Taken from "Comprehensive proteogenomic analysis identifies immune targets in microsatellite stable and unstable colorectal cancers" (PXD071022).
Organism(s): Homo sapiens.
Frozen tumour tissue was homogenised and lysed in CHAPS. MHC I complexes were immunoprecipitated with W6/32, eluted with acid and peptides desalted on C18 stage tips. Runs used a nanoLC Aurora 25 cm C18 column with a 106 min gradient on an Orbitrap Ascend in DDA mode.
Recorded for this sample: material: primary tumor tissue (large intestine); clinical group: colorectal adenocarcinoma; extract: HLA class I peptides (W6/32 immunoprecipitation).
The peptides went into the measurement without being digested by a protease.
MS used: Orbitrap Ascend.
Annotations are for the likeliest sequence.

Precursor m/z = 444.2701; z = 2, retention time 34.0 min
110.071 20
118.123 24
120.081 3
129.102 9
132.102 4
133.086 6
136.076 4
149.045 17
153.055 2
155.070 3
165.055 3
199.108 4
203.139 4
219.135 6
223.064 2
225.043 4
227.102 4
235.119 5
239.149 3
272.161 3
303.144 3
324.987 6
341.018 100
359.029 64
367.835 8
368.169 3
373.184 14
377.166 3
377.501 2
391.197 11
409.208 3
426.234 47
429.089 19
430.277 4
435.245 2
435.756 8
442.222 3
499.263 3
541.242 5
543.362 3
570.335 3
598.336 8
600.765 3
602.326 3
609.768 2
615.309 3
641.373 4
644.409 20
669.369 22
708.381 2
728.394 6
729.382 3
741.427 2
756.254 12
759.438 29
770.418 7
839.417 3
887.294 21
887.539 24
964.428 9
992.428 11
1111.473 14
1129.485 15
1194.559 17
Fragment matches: 132.102 is y1 +L | 203.139 is y2 +A | 430.277 is y4 +AR | 543.362 is y5 +I | 644.409 is y6 +T | 759.438 is y7 +D | 741.427 is y7-18 | 227.102 is b2-17 | 435.756 is prec-17^2
Interpretation: KDTIARAL (confidence 90%)
Formula: C38H70N12O12; Monoisotopic mass: 886.5236 Da; Share of listed intensity explained: 11%; Order not fixed by the main ion series: A5-R6